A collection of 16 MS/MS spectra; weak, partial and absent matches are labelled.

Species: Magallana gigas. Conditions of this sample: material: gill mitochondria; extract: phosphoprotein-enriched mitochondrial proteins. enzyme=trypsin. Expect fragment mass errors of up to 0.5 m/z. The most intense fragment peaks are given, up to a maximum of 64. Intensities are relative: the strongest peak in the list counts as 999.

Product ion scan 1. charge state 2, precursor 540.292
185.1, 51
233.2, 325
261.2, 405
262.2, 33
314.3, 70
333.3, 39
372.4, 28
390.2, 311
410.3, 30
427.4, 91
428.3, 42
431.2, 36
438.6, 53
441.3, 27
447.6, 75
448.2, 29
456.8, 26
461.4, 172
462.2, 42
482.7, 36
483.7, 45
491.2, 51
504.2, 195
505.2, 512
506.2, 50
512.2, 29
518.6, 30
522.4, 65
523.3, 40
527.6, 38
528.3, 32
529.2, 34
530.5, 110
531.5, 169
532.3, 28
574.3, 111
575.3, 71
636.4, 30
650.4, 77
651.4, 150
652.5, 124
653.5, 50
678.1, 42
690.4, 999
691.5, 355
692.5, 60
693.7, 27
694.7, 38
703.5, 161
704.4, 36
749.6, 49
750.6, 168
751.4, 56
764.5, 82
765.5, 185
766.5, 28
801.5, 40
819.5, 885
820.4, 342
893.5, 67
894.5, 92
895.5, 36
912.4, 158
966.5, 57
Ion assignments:
y3-NH3 314.3
b3-H2O 372.4
b3 390.2
b4 505.2
b4 isotope 506.2
precursor-H2O++ 531.5
y6 690.4
y6 isotope 691.5
Best hit: EIFDFPALK [long shot, 30%]; or LFEPFLGEK [long shot, 20%]

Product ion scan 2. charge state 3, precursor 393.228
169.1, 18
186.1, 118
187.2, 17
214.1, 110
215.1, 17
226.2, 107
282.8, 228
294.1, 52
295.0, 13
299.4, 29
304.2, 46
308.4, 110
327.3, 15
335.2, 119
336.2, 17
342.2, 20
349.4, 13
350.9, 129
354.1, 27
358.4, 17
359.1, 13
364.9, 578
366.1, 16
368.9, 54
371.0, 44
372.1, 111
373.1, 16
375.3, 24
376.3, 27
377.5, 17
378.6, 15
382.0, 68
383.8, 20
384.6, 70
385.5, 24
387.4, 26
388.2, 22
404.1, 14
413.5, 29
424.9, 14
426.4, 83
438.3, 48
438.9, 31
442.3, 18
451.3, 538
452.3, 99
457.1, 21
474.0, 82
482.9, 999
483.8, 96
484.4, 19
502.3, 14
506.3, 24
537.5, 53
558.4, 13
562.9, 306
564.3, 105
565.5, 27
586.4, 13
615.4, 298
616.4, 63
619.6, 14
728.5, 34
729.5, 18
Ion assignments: no assignments
Best hit: no confident match

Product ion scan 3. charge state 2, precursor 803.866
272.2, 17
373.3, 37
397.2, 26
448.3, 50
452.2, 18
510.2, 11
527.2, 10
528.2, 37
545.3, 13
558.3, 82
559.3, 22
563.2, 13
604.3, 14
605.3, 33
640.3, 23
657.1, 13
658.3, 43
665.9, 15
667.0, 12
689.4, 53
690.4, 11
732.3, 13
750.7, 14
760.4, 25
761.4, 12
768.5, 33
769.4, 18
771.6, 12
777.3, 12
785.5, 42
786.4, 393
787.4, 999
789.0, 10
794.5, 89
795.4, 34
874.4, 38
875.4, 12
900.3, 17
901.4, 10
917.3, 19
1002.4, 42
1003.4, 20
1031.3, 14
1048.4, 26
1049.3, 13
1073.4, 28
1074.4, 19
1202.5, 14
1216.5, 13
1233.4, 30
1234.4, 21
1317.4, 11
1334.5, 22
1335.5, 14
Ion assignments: no assignments
Best hit: unassigned

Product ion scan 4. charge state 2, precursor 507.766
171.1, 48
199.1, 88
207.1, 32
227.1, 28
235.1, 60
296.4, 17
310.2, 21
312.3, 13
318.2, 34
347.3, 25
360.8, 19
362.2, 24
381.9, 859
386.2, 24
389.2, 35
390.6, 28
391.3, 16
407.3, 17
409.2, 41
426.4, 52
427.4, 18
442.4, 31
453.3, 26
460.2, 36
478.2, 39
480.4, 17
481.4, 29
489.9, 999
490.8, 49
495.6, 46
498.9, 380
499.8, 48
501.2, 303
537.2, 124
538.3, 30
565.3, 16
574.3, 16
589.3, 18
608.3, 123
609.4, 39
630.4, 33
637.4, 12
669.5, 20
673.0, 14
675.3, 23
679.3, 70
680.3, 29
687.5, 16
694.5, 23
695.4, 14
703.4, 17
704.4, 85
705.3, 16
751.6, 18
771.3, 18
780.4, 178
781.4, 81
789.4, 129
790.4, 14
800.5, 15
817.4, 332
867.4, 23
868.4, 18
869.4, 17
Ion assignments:
a2 207.1
b2 235.1
y2 310.2
b3-H2O 318.2
y8-H2O++ 381.9
b4-H2O 389.2
b5-H2O 460.2
b5 478.2
precursor-H2O++ 498.9
y5 537.2
y5 isotope 538.3
y6 608.3
y6 isotope 609.4
y7 679.3
y7 isotope 680.3
y8 780.4
y8 isotope 781.4
y9 867.4
Best hit: FSTAAGGIYK [near certain, 99%]
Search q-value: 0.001

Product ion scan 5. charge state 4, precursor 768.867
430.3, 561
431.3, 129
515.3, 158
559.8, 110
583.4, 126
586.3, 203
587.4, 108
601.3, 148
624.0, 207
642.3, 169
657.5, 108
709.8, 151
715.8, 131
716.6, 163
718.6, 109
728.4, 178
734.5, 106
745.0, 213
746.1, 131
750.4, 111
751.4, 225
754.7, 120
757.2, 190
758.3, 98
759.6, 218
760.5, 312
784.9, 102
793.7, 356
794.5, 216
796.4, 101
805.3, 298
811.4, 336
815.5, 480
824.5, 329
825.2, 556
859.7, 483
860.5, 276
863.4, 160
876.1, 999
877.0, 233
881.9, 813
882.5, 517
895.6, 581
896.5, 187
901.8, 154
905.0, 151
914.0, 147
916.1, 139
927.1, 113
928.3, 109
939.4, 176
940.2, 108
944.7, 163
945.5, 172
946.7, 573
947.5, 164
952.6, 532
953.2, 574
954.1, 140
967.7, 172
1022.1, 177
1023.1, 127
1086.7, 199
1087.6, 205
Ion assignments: no assignments
Best hit: none found

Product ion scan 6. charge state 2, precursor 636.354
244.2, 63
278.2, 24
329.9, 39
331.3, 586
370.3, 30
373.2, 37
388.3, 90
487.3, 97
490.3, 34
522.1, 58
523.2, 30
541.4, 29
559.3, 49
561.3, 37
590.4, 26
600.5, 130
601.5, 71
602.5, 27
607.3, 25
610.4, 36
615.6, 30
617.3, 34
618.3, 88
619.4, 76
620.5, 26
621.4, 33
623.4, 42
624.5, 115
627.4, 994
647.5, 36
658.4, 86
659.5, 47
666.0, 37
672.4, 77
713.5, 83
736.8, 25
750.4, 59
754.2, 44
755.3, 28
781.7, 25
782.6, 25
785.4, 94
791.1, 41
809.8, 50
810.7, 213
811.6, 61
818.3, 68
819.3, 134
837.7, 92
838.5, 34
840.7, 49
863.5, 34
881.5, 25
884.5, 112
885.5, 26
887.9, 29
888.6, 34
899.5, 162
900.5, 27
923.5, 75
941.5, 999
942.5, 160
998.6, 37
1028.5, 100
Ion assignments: no assignments
Best hit: not identified

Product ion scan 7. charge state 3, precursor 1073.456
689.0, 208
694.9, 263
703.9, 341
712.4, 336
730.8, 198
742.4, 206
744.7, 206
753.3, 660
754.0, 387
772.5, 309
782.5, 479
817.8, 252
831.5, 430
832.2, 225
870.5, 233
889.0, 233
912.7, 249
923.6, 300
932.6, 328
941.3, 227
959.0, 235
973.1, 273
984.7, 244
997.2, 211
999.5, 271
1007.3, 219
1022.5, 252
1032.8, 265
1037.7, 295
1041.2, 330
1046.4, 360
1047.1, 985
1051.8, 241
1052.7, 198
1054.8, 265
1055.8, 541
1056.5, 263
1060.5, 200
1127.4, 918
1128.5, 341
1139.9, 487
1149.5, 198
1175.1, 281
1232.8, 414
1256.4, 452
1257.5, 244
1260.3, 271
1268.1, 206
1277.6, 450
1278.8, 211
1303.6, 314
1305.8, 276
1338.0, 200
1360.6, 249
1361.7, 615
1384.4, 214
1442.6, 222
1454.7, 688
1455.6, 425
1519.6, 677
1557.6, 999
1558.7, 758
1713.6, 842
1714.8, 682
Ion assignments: no assignments
Best hit: not identified

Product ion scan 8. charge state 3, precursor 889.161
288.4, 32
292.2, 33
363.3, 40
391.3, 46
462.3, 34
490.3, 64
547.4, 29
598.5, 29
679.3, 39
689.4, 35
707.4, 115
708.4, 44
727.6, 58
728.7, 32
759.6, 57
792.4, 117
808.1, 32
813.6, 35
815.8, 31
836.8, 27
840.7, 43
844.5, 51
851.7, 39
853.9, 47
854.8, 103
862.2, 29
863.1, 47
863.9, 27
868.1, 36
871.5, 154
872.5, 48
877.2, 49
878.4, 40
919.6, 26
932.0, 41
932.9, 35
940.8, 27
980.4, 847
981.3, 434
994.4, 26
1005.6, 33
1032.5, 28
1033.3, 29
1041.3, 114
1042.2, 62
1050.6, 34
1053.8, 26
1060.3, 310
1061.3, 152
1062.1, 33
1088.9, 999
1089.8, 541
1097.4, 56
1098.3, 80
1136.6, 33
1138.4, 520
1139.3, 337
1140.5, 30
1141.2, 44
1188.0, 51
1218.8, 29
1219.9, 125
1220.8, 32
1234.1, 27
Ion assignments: no assignments
Best hit: none found

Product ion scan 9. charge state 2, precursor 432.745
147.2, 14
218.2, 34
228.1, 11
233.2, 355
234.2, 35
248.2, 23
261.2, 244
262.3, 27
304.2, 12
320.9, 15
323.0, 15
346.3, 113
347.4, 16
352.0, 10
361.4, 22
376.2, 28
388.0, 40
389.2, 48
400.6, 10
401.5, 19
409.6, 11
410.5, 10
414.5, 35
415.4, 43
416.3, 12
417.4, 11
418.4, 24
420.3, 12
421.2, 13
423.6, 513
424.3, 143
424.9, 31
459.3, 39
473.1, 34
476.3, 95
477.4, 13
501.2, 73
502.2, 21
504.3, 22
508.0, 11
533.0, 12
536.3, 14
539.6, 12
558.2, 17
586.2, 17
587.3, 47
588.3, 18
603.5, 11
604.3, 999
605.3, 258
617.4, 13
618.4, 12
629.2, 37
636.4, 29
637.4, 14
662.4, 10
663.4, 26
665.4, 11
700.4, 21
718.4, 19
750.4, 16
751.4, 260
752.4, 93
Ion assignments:
a2 233.2
y2 248.2
b2 261.2
y6++ 376.2
b3 389.2
precursor-H2O++ 423.6
y4-NH3 459.3
y4 476.3
y4 isotope 477.4
b4 504.3
y5-NH3 587.3
y5-NH3 isotope 588.3
y5 604.3
y5 isotope 605.3
b6-H2O 700.4
y6 751.4
y6 isotope 752.4
Best hit: IFQDITK [very likely, 95%]
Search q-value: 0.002

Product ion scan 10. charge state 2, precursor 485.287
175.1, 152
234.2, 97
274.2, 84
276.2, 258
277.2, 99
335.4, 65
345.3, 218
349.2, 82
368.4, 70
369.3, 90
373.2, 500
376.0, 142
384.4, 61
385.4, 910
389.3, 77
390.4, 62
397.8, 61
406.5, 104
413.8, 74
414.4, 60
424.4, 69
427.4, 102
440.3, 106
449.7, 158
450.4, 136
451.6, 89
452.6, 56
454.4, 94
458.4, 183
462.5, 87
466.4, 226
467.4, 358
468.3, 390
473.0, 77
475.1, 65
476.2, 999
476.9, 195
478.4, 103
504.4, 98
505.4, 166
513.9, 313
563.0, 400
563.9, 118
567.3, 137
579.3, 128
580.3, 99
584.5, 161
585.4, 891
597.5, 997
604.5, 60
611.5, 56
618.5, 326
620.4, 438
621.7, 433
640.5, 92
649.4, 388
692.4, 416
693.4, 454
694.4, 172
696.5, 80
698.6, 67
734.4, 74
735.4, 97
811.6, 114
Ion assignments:
y1 175.1
b3 274.2
y3-NH3 368.4
b4 373.2
y3 385.4
y7++ 406.5
b5-H2O 468.3
precursor-H2O++ 476.2
b6-H2O 567.3
b6 585.4
y5 597.5
y6 696.5
y7 811.6
Best hit: GTDVLVPLR [toss-up, 40%]

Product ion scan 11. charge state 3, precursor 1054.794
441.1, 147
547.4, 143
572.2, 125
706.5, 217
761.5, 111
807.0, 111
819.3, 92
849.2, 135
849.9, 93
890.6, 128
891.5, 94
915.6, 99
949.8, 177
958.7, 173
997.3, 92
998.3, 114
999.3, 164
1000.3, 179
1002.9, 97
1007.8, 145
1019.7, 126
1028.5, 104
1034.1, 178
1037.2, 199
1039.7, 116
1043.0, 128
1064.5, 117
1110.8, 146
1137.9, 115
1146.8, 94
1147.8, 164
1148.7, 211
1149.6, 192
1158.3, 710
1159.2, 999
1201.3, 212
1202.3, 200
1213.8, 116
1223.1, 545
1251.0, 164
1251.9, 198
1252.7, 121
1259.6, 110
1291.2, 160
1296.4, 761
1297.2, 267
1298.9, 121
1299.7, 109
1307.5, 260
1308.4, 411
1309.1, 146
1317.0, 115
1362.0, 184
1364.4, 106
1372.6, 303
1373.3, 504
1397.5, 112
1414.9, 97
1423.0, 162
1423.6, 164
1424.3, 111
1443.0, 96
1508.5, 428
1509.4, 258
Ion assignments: no assignments
Best hit: no reliable match

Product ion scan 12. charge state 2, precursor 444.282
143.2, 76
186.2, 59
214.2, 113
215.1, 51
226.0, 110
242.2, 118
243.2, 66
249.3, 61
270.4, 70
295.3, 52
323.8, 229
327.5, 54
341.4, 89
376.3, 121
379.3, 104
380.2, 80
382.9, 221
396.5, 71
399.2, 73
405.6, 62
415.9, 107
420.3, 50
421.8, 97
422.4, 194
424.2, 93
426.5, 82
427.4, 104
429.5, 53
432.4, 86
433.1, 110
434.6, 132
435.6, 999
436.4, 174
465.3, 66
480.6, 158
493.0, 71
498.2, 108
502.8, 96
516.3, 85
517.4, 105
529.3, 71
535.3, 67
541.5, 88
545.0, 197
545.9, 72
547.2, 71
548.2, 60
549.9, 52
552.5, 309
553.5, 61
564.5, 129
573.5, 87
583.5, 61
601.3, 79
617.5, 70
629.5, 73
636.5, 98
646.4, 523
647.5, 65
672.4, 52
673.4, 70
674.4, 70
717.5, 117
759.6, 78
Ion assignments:
a2 214.2
b2 242.2
y6++ 323.8
b3 341.4
precursor-H2O++ 435.6
y5-H2O 529.3
b5 541.5
y5 547.2
b6-H2O 636.5
y6 646.4
y6 isotope 647.5
y7 759.6
Best hit: KIVEAISK [toss-up, 45%]

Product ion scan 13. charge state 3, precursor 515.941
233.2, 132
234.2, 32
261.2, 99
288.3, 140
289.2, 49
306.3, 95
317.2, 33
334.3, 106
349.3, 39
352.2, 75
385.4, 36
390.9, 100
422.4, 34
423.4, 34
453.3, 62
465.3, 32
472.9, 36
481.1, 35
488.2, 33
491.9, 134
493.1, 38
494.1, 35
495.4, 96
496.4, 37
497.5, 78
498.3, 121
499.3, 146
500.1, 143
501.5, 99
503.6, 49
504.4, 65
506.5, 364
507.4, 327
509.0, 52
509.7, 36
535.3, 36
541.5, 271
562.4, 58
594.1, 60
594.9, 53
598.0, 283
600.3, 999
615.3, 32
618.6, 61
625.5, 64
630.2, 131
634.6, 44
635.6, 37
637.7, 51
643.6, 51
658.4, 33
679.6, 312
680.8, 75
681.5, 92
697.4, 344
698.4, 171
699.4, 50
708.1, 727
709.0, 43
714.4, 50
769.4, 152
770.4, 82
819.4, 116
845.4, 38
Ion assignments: no assignments
Best hit: no confident match

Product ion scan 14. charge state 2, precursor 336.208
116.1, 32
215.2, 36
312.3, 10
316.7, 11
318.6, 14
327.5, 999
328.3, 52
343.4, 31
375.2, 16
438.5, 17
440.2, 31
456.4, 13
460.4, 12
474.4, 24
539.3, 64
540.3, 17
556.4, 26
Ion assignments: no assignments
Best hit: unassigned

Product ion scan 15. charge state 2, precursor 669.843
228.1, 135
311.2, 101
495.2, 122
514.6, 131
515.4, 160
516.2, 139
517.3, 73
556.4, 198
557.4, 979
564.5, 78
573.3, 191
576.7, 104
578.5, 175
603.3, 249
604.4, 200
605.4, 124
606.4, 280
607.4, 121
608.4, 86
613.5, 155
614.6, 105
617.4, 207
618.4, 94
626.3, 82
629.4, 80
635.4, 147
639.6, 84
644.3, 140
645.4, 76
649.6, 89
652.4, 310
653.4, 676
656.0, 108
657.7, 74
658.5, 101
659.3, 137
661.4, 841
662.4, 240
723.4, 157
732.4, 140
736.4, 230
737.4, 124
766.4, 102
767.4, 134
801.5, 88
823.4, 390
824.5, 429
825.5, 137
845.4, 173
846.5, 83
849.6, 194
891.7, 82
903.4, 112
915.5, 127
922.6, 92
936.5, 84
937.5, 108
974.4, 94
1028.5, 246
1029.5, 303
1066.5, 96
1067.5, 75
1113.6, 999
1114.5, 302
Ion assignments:
b6 573.3
y5 603.3
b7 736.4
b7 isotope 737.4
y6 766.4
y7 823.4
y8 936.5
Best hit: EAAMIGYPVM(+15.99)IK [very likely, 90%]
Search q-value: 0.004

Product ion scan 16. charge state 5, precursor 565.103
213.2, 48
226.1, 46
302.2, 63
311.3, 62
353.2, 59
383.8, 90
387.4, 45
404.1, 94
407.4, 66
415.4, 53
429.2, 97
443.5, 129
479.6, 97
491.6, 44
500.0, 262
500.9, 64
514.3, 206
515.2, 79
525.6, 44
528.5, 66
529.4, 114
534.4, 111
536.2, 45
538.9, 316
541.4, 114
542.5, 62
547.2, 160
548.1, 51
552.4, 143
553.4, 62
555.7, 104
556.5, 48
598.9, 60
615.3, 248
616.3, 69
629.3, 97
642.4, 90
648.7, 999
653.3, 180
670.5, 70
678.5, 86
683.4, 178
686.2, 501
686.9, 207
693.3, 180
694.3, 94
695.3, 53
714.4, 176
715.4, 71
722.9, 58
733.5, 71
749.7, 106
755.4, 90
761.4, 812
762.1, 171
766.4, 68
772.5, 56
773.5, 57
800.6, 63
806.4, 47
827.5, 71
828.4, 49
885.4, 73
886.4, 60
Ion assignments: no assignments
Best hit: none found